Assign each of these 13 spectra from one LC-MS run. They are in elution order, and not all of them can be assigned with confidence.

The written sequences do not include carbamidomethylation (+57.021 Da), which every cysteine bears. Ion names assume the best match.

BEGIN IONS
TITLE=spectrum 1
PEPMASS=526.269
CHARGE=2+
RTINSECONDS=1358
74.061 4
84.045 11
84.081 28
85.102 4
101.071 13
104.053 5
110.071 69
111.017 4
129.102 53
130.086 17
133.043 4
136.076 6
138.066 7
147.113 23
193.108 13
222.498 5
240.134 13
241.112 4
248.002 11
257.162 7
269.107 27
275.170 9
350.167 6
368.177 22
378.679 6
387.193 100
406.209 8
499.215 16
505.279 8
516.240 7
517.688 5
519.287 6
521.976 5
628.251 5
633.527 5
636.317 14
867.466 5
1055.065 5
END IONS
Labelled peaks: none
Shortlist: unidentified

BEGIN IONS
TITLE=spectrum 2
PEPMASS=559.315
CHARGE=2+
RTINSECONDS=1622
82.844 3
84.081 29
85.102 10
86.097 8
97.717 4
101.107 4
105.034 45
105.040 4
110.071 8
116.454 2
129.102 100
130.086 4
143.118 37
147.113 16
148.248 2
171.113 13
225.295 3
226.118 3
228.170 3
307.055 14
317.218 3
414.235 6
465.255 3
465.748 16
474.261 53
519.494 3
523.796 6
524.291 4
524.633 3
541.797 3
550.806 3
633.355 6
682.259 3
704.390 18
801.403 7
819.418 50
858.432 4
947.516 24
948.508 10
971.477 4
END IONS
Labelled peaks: y1 +K (147.113); y3 +GI (317.218); y6 +TNT (633.355); y7 +A (704.390); y8 +D (819.418); y9 +K (947.516); y9^2 (474.261); y10^2 +V (523.796); b2 +AV (171.113); b4 +KD (414.235); b8 (801.403); b9 +G (858.432); y1-18 (129.102); y1-17 (130.086); y9-18^2 (465.255); y9-17^2 (465.748); a2 (143.118); prec-17^2 (550.806); int(VK) (228.170); immonium K-17 (84.081); immonium L/I (86.097); immonium K (101.107)
Shortlist:
#1 AVKDATNTGIK [high]
Theoretical neutral mass: 1116.6139 Da
Share of listed intensity explained: 76%
Order not fixed by the main ion series: T6-T8

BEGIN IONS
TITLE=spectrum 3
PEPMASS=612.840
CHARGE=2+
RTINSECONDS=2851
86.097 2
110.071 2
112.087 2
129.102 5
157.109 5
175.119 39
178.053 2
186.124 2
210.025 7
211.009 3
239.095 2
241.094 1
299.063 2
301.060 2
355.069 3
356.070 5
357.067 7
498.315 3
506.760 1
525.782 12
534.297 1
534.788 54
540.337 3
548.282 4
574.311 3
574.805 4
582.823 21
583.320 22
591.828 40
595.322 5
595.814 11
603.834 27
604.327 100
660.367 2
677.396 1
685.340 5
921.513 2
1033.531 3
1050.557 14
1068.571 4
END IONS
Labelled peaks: y1 +R (175.119); y4 +PFE (548.282); y5 +H (685.340); y8 +VQR (1068.571); y8^2 (534.788); b4 (540.337); b5 +H (677.396); b7 +PF (921.513); b8 +E (1050.557); b8^2 (525.782); y1-18 (157.109); b5-17 (660.367); b8-17 (1033.531); prec-18^2 (603.834); prec-17^2 (604.327); immonium H (110.071); immonium R-17 (112.087)
Shortlist:
#1 RVQRHPFER [high]
Theoretical neutral mass: 1223.6636 Da
Share of listed intensity explained: 65%
Order not fixed by the main ion series: V2-R4, P6-F7

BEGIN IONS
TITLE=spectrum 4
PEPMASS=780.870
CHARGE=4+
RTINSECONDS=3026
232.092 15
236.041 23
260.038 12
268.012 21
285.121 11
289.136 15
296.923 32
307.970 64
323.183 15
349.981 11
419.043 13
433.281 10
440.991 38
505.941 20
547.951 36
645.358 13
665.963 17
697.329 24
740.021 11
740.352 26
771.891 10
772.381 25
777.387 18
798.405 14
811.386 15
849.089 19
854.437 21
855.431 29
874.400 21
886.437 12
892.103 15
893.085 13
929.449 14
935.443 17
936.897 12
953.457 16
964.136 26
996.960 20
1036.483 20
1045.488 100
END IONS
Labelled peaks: y4 (433.281); y6 +PD (645.358); y6^2 (323.183); y13^2 (697.329); y16^2 +PQE (874.400); y18^2 +AS (953.457); y19^2 +S (996.960); y20^2 +P (1045.488); y21^3 +K (740.021); y23^3 +DV (811.386); y24^3 +L (849.089); y25^3 +E (892.103); b3 +SGS (232.092); y20-18^2 (1036.483); y21^3 13C (740.352)
Shortlist:
#1 SGSSQELDVKPSASPQERSESDSSPDSKAK [fairly high]
Theoretical neutral mass: 3119.4491 Da
Share of listed intensity explained: 40%
Order not fixed by the main ion series: S1-S3, S4-Q5, D8-V9, A13-S14, P15-E17, R18-S24, P25-D26, S27-K30

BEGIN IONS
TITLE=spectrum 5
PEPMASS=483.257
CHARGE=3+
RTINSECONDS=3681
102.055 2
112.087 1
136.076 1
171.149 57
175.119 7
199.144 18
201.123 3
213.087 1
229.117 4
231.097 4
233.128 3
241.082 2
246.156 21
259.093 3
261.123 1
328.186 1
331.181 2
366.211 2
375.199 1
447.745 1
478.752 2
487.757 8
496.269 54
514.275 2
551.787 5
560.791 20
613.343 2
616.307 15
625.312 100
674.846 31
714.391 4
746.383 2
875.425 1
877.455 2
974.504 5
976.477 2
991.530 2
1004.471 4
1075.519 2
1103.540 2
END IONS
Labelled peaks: y1 +R (175.119); y2 +A (246.156); y3 +E (375.199); y6^2 +TVR (366.211); y7^2 +Y (447.745); y8 +P (991.530); y8^2 (496.269); y9^2 +E (560.791); y10^2 +E (625.312); y11^2 +V (674.846); b2 +VV (199.144); b3 +E (328.186); y4-17 (514.275); y5-17 (613.343); y6-17 (714.391); y7-17 (877.455); y8-17 (974.504); y8-17^2 (487.757); y9-17 (1103.540); y9-18^2 (551.787); y10-18^2 (616.307); a2 (171.149); int(TV) (201.123); int(VE) (229.117); int(EE-28) (231.097); int(PY-28) (233.128); int(EE-18) (241.082); int(EE) (259.093); int(PY) (261.123); int(PYTVRE) (746.383); immonium E (102.055); immonium R-17 (112.087); immonium Y (136.076)
Shortlist:
#1 VVEEPYTVREAR [high]
Theoretical neutral mass: 1446.7467 Da
Share of listed intensity explained: 96%
Order not fixed by the main ion series: T7-R9

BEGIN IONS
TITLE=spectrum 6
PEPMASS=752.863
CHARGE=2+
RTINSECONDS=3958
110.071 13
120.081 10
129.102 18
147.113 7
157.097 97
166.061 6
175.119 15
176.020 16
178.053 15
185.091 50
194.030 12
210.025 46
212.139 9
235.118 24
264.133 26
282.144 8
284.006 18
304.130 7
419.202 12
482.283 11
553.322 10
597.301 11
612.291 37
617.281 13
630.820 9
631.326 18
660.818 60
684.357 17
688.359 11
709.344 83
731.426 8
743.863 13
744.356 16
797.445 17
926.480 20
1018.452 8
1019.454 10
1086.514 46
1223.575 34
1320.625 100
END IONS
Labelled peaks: y1 +R (175.119); y4 +GHL (482.283); y5 +A (553.322); y6 +M (684.357); y7 +L (797.445); y8 +E (926.480); y9 +C (1086.514); y10 +H (1223.575); y10^2 (612.291); y11 +P (1320.625); y11^2 (660.818); y12^2 +P (709.344); b2 +SP (185.091); b3 +P (282.144); b4 +H (419.202); b3-18 (264.133); a2 (157.097); int(PH) (235.118); immonium H (110.071)
Shortlist:
#1 SPPHCELMAGHLR [high]
Theoretical neutral mass: 1503.7075 Da
Share of listed intensity explained: 71%
Order not fixed by the main ion series: G10-L12

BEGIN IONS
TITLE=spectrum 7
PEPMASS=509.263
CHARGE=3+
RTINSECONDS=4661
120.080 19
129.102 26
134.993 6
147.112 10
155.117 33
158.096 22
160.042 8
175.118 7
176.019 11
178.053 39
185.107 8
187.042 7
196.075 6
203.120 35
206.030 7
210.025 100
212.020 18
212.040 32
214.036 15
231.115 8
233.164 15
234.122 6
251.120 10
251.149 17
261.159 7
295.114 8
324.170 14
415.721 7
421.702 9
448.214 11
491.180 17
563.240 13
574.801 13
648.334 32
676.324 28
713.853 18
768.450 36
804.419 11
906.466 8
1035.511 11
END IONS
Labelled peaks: y1 +K (147.112); y5^2 (324.170); y7 +MK (906.466); y8 +E (1035.511); y9^2 +L (574.801); y10^2 +F (648.334); y11^2 +M (713.853); b2 +VM (231.115); y1-18 (129.102); a2 (203.120); immonium F (120.080)
Shortlist:
#1 VMFLEMKNEKEK [high]
Theoretical neutral mass: 1524.7680 Da
Share of listed intensity explained: 27%
Order not fixed by the main ion series: M6-K7, N8-E11

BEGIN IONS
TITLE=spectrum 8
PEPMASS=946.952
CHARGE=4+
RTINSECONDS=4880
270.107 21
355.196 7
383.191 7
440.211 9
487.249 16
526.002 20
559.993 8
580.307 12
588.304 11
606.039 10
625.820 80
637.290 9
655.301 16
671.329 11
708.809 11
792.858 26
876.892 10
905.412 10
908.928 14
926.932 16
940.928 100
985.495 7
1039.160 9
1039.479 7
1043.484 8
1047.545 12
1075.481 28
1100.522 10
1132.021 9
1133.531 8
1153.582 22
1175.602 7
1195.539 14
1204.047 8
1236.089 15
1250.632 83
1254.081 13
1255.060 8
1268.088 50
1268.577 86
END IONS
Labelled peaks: y5 (487.249); y7 +PS (671.329); y10 +AKD (985.495); y12 +PA (1153.582); y13 +P (1250.632); y13^2 (625.820); b12^2 (708.809); b14^2 +PA (792.858); b16^2 +PA (876.892); b17^2 +G (905.412); b18^2 +A (940.928); b21^2 +PGD (1075.481); b22^2 +L (1132.021); b24^2 +GS (1204.047); b25^2 +Q (1268.088); b24-17^2 (1195.539); int(PGD) (270.107); int(PGDL) (383.191); int(PGDLG) (440.211); int(PPAAKD) (580.307)
Shortlist:
#1 NRDRAEEPM(ox)ATEPAPAGAPGDLGSQPPAAKDPSPSVQG [fairly high]
Theoretical neutral mass: 3783.7758 Da
Share of listed intensity explained: 65%
Order not fixed by the main ion series: N1-E12, P13-A14, P15-A16, P19-D21, G23-S24, P27-A28, A29-D31, P32-S33, P34-G38

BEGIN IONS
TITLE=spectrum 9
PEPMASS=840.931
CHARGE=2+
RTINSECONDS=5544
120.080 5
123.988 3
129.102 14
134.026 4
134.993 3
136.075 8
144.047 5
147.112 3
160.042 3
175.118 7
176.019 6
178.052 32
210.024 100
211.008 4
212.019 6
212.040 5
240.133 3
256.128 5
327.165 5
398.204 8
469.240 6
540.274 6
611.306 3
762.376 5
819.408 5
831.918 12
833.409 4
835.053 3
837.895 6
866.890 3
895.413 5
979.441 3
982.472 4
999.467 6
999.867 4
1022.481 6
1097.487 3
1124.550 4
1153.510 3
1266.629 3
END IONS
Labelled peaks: none
Shortlist: no peptide assigned

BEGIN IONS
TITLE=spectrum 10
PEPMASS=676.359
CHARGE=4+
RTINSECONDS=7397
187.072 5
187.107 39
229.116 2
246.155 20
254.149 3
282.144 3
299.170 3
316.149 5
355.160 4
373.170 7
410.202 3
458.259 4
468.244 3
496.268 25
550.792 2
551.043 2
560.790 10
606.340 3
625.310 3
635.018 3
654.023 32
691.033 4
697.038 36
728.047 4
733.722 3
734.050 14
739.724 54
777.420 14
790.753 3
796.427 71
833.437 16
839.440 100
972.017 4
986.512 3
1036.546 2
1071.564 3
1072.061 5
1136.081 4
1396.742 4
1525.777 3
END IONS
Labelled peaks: y2 +AR (246.155); y8^2 (496.268); y9^2 +E (560.790); y10^2 +E (625.310); y16^3 (635.018); y17^3 +G (654.023); y18^3 +E (697.038); y19^3 +Q (739.724); y20^3 +L (777.420); y21^3 +G (796.427); y22^3 +E (839.440); b2 +SV (187.107); b3 +E (316.149); b4 +G (373.170); y17-17^2 (972.017); y18-17^2 (1036.546); b4-18 (355.160); b5-18 (468.244); int(EG) (187.072); int(VE) (229.116); int(GLQ) (299.170)
Shortlist:
#1 SVEGLQEGSVLRVVEEPYTVREAR [high]
Theoretical neutral mass: 2701.4035 Da
Share of listed intensity explained: 84%
Order not fixed by the main ion series: S1-V2, S9-V14, P17-E22, A23-R24

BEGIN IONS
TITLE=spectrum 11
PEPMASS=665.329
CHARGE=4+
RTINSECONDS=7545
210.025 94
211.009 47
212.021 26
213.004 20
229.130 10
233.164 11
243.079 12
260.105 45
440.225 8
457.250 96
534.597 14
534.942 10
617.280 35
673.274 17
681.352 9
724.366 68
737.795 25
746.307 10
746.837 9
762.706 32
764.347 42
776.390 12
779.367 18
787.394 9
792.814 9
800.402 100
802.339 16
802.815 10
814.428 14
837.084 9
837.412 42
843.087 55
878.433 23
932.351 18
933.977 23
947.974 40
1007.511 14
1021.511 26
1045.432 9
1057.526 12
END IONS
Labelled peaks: y4 (457.250); y4^2 (229.130); y5 +C (617.280); y6 +F (764.347); y9 +PPV (1057.526); y14^2 (814.428); y18^3 (724.366); y19^3 +D (762.706); y20^3 +I (800.402); y21^3 +Q (843.087); b2 +MQ (260.105); b13^3 (534.597); b16^2 +PPV (947.974); b17^2 +F (1021.511); b17^3 (681.352); y4-17 (440.225); b2-17 (243.079)
Shortlist:
#1 MQIDEREEFGPRLPPVFCPNAR [fairly high]
Theoretical neutral mass: 2657.2843 Da
Share of listed intensity explained: 56%
Order not fixed by the main ion series: E5-E8, F9-L13, P14-V16, P19-R22

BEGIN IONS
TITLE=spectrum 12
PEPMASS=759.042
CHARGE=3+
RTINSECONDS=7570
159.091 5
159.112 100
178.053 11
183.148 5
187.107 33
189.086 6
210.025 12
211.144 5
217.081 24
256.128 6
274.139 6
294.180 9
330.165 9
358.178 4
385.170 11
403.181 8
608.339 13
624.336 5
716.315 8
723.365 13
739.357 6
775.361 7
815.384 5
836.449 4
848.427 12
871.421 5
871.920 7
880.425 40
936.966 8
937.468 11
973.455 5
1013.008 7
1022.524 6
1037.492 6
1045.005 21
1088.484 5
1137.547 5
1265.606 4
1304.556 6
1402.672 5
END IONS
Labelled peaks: none
Shortlist: unidentified

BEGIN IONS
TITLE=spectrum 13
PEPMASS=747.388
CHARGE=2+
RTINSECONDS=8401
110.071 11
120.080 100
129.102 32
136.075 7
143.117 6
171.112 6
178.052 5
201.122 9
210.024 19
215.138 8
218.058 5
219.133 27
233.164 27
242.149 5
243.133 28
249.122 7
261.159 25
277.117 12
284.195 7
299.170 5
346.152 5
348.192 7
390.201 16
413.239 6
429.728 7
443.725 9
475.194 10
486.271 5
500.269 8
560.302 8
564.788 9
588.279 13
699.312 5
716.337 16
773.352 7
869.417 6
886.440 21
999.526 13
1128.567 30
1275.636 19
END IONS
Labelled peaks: y2 +LS (219.133); b2 +GC (218.058); b3 +K (346.152); b4 +E (475.194); b5 +L (588.279); b6 +Q (716.337); b7 +G (773.352); b8 +L (886.440); b8^2 (443.725); b9 +L (999.526); b9^2 (500.269); b10 +E (1128.567); b10^2 (564.788); b11 +F (1275.636); y2-18 (201.122); y3-18 (348.192); b6-17 (699.312); b8-17 (869.417); int(GL-28) (143.117); int(GL) (171.112); int(EL-28) (215.138); int(FL-28) (233.164); int(LQ) (242.149); int(EL) (243.133); int(EF-28) (249.122); int(FL) (261.159); int(EF) (277.117); int(GLL) (284.195); int(LQG) (299.170); int(LEF) (390.201); int(GLLE) (413.239); immonium F (120.080)
Shortlist:
#1 GCKELQGLLEFLS [high]
Theoretical neutral mass: 1492.7596 Da
Share of listed intensity explained: 84%
Order not fixed by the main ion series: G1-C2, L12-S13

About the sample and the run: Species listed for the study: Homo sapiens and Mus musculus. The protease here was trypsin. What were the spectra measured on? Q Exactive.